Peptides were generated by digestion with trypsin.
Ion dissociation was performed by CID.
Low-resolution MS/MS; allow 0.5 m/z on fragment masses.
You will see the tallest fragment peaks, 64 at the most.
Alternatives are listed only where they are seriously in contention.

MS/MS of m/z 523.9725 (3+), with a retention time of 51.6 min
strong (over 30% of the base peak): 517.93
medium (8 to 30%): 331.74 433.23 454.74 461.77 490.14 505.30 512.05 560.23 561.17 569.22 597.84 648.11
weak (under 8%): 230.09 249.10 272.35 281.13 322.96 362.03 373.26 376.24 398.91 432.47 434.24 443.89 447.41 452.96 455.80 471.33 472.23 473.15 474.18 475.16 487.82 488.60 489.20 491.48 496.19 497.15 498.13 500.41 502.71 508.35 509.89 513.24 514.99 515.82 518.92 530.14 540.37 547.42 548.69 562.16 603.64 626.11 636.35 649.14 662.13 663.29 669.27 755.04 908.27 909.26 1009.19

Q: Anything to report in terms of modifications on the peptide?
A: Yes, the peptide has a TMT 6/10/11-plex tag on the N-terminus and a TMT 6/10/11-plex tag on K10.

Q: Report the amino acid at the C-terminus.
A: Lysine (K)

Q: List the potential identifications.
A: (+229.16)-GVYVPYTQGK(+229.16) 98%

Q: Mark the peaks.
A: y1 at 376.24; y2 at 433.23; y3 2+ at 281.13; y4 at 662.13; y4 2+ at 331.74; y6 2+ at 461.77; b4 at 648.11; b5 2+ at 373.26; b6 at 908.27; b6 2+ at 454.74; b7 2+ at 505.30; b8 2+ at 569.22; b9 2+ at 597.84; b7-H2O 2+ at 496.19; b8-H2O 2+ at 560.23; prec-H2O 3+ at 517.93; y2 isotope at 434.24; b4 isotope at 649.14; b6 isotope at 909.26